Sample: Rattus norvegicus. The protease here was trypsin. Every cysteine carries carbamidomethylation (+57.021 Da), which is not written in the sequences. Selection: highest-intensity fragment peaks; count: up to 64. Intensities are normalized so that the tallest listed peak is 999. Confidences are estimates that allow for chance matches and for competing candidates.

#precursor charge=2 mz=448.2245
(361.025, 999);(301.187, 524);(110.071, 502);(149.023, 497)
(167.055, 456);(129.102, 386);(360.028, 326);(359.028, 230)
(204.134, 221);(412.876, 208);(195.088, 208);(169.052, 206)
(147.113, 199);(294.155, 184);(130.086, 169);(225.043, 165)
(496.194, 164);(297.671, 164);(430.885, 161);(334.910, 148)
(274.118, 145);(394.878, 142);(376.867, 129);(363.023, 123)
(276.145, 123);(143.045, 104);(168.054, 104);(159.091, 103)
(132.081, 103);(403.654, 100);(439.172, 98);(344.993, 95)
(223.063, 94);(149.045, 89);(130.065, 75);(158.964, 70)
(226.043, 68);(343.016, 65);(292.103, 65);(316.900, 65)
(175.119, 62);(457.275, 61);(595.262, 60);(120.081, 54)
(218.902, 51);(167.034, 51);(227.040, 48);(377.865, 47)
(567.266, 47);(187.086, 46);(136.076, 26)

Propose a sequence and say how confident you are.
DWHGVPGK [almost certain, 99%]

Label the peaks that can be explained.
m/z 147.113: y1
m/z 204.134: y2
m/z 301.187: y3
m/z 457.275: y5
m/z 297.671: y6++
m/z 439.172: b3
m/z 496.194: b4
m/z 595.262: b5
m/z 129.102: y1-H2O
m/z 130.086: y1-NH3
m/z 274.118: a2
m/z 567.266: a5
m/z 294.155: int. HGV
m/z 110.071: imm. H
m/z 159.091: imm. W

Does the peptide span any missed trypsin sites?
No.

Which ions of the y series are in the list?
y1, y2, y3, y5 and y6.

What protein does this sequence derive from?
Aa1018 (Vtn, Q7TQ11), residues 348 to 355.

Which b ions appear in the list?
b3, b4 and b5.